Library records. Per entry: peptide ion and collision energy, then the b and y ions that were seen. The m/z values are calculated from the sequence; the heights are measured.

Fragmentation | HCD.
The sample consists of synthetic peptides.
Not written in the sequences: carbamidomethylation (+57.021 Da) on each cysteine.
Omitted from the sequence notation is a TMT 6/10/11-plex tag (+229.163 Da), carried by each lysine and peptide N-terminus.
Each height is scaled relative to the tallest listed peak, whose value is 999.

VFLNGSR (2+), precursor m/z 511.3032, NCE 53
175.119 579 y1
262.151 70 y2
319.172 160 y3
329.239 999 b1
433.215 80 y4
476.307 729 b2
546.299 50 y5
589.391 170 b3
693.368 60 y6
703.434 50 b4
760.456 10 b5

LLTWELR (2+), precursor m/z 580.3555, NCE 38
175.119 589 y1
288.203 999 y2
343.254 340 b1
417.246 30 y3
456.338 220 b2
557.386 380 b3
603.325 40 y4
704.373 90 y5
743.465 200 b4
817.457 150 y6
872.508 420 b5
985.592 60 b6

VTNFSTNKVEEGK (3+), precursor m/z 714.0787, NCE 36
329.239 779 b1
376.276 210 y1
430.286 220 b2
433.297 609 y2
544.329 310 b3
562.340 390 y3
574.358 190 y6^2+
631.379 160 y7^2+
675.893 539 b8^2+
681.903 200 y8^2+
691.398 829 b4
725.419 589 y9^2+
778.430 150 b5
789.948 340 b10^2+
790.451 619 y5
798.953 230 y10^2+
854.470 320 b11^2+
855.975 280 y11^2+
879.477 90 b6
882.980 90 b12^2+
906.499 999 y12^2+
1147.709 40 y6
1261.752 40 y7
1350.778 20 b8
1362.799 30 y8
1449.847 70 b9
1596.900 20 y10
1811.990 30 y12

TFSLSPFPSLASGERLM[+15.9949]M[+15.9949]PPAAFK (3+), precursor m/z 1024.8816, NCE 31
331.218 410 b1
376.276 370 y1
430.266 150 y6^2+
478.286 290 b2
503.783 20 y7^2+
523.344 210 y2
565.318 390 b3
594.381 140 y3
665.418 30 y4
678.402 639 b4
711.894 80 y10^2+
762.471 140 y5
765.434 999 b5
804.926 20 y12^2+
848.442 30 y13^2+
859.524 509 y6
862.487 20 b6
903.983 60 b15^2+
940.502 40 y15^2+
960.525 50 b16^2+
1006.559 90 y7
1009.556 310 b7
1032.545 100 y17^2+
1034.043 110 b17^2+
1156.087 320 b19^2+
1193.640 50 b9
1266.679 170 y9
1306.724 40 b10
1377.762 50 b11
1422.780 80 y10
1650.858 40 b14

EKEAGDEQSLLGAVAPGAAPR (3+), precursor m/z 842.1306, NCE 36
175.119 40 y1
272.172 90 y2
284.664 70 y6^2+
320.182 10 y7^2+
343.209 40 y3
358.739 20 b2^2+
359.213 40 b1
414.246 20 y4
423.260 110 b3^2+
458.779 50 b4^2+
471.267 40 y5
487.290 30 b5^2+
544.803 739 b6^2+
568.320 450 y6
609.324 280 b7^2+
639.357 360 y7
673.354 599 b8^2+
716.870 999 b9^2+
738.426 250 y8
773.412 480 b10^2+
809.463 180 y9
829.954 240 b11^2+
845.513 30 b3
858.464 280 b12^2+
866.484 919 y10
893.983 170 b13^2+
916.550 20 b4
943.517 50 b14^2+
973.572 10 b5
979.568 480 y11
1083.589 10 y20^2+
1088.599 70 b6
1092.652 110 y12
1175.636 20 b20^2+
1179.684 130 y13
1217.641 50 b7
1307.743 30 y14
1345.700 30 b8
1432.732 30 b9
1436.786 60 y15
1545.816 20 b10
1608.834 10 y17
1679.871 10 y18

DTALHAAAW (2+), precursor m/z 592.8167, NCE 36
205.097 50 y1
276.134 40 y2
345.197 20 b1
384.216 679 b5^2+
419.735 330 b6^2+
446.245 30 b2
455.253 140 b7^2+
490.772 20 b8^2+
517.282 240 b3
630.366 999 b4
767.425 40 b5
838.462 20 b6
909.499 10 b7